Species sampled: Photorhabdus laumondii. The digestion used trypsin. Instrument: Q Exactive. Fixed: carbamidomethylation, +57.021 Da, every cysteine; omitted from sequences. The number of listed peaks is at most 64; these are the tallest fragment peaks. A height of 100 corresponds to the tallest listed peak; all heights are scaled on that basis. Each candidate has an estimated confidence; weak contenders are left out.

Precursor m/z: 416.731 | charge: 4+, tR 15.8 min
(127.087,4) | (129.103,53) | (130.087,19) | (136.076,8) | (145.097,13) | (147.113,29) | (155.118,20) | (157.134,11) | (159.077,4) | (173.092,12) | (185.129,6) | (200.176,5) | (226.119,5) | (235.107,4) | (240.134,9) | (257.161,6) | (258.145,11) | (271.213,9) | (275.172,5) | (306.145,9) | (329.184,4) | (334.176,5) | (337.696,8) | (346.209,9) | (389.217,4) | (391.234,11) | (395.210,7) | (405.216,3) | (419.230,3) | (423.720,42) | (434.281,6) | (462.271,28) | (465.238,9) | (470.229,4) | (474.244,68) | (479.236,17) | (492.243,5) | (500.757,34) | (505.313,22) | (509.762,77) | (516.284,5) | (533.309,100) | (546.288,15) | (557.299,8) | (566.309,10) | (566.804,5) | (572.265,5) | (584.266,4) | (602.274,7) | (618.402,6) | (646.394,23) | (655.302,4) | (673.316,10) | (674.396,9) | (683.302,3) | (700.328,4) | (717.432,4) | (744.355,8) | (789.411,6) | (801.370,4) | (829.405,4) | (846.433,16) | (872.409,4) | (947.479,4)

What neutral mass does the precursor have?
That works out to 1662.895 Da: (m/z − 1.00728) × 4.

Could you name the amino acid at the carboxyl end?
Lysine, i.e. K.

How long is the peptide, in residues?
A total of 16 residues.

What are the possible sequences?
KVYAAIATGDKEAAQK (99%)

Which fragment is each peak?
129.103: y1-H2O+, 130.087: y1-NH3+, 136.076: imm(Y), 145.097: int AT-CO, 147.113: y1+, 157.134: int AI-CO, 159.077: int TG, 173.092: int AT, 185.129: int AI, 200.176: a2+, 235.107: int YA, 257.161: y2-H2O+, 258.145: y2-NH3+, 275.172: y2+, 306.145: int YAA, 329.184: y3-NH3+, 334.176: int VYA, 337.696: y6++, 346.209: y3+, 391.234: b3+, 395.210: y7++, 405.216: int VYAA, 419.230: int YAAI, 423.720: y8++, 434.281: a4+, 462.271: b4+, 465.238: y9-H2O++, 474.244: y9++, 500.757: y10-H2O++, 505.313: a5+, 509.762: y10++, 516.284: b5-NH3+, 533.309: b5+, 546.288: y5+, 557.299: y11-H2O++, 566.309: y11++, 566.804: y11++ 13C, 618.402: a6+, 646.394: b6+, 717.432: b7+, 789.411: y7+, 829.405: y8-NH3+, 846.433: y8+, 947.479: y9+

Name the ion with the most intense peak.
The ion b5+ gives the peak at m/z 533.309; it corresponds to the first 5 residues (KVYAA), charge 1+.